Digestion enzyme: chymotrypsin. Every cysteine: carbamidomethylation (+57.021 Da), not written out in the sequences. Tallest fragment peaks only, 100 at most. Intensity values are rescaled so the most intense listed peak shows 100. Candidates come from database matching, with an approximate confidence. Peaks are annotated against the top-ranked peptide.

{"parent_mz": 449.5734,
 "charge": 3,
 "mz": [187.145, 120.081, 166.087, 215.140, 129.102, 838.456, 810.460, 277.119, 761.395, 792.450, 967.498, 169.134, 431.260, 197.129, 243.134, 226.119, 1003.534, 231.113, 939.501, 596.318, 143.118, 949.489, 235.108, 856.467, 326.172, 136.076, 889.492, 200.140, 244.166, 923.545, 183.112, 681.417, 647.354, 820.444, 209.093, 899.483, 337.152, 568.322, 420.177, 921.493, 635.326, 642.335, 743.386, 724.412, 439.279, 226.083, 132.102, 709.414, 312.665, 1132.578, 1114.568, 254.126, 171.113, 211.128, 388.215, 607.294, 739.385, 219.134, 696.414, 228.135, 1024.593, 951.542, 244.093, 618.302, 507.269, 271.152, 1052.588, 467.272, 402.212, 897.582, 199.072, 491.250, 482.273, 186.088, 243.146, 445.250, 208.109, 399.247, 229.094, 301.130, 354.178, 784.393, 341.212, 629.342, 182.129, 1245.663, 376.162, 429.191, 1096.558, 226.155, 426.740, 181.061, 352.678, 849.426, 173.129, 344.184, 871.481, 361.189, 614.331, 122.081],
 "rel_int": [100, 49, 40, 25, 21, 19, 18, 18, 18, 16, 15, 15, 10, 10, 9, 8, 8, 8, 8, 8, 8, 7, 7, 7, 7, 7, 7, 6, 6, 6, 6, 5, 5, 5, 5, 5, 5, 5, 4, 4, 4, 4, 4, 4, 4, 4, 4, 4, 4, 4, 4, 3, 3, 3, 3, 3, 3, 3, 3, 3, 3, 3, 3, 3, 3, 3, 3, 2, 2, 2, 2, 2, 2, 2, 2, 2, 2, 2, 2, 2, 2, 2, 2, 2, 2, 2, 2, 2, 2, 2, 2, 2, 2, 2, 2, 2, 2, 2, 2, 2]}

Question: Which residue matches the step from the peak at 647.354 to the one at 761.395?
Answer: Gap of 114.041 observed, consistent with residue mass 114.043 for asparagine (N).

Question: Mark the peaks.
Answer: 166.087 (y1); 491.250 (y4); 647.354 (y5); 761.395 (y6); 889.492 (y7); 445.250 (y7 2+); 1003.534 (y8); 1132.578 (y9); 1245.663 (y10); 215.140 (b2); 344.184 (b3); 856.467 (b7); 1052.588 (b9); 277.119 (y2-H2O); 629.342 (y5-H2O); 743.386 (y6-H2O); 871.481 (y7-H2O); 1114.568 (y9-H2O); 614.331 (y10-H2O 2+); 197.129 (b2-H2O); 326.172 (b3-H2O); 838.456 (b7-H2O); 187.145 (a2); 1024.593 (a9); 226.083 (int. EN-H2O); 243.134 (int. LE); 243.146 (int. NK); 244.093 (int. EN); 271.152 (int. NR); 399.247 (int. KNR); 467.272 (int. NRPV); 482.273 (int. RPVE); 120.081 (Imm-F)

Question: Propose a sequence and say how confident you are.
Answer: {"TLENKNRPVEF": "99%"}

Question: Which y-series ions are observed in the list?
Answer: y1, y4, y5, y6, y7, y8, y9 and y10.